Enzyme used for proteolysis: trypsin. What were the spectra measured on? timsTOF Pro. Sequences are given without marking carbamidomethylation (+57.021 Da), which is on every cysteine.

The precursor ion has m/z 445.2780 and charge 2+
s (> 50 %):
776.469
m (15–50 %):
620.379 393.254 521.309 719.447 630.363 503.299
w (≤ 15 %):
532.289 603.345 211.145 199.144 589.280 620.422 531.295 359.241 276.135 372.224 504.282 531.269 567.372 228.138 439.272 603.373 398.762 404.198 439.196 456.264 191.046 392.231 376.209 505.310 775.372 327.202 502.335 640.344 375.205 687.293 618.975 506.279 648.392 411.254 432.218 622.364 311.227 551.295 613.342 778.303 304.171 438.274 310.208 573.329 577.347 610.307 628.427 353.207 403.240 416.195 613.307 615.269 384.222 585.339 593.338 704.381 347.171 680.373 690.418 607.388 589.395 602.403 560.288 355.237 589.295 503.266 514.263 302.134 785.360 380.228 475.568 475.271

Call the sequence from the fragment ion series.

Precursor record: m/z 445.2780 | charge 2+ | neutral mass 888.541 Da.

The y ladder begins at 19.018 (water plus a proton) and is read from the C-terminus:
y(n) 393.254: +374.236 = an open gap
y(n) 521.309: +128.055 = Q
y(n) 620.379: +99.070 = V
y(n) 719.447: +99.068 = V
y(n) 776.469: +57.022 = G
Subtracting the last y ion from MH+: 113.08 = L/I

From these steps alone: LGVVQ{374.236}. Leu and Ile weigh the same, so both are written L.

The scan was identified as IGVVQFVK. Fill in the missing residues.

FVK accounts for the 374.236 gap (calc. 374.232).
Calculated mass 888.543 Da; observed 888.541 Da.

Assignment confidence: firm
Interpreted peaks: int(VV) 199.144 | int(QF) 276.135 | int(VVQ) 327.202 | int(VQF) 375.205 | y7-NH3 2+ 380.228 | y3 393.254 | y4-H2O 503.299 | y4-NH3 504.282 | y4 521.309 | y5 620.379 | y6 719.447 | y7 776.469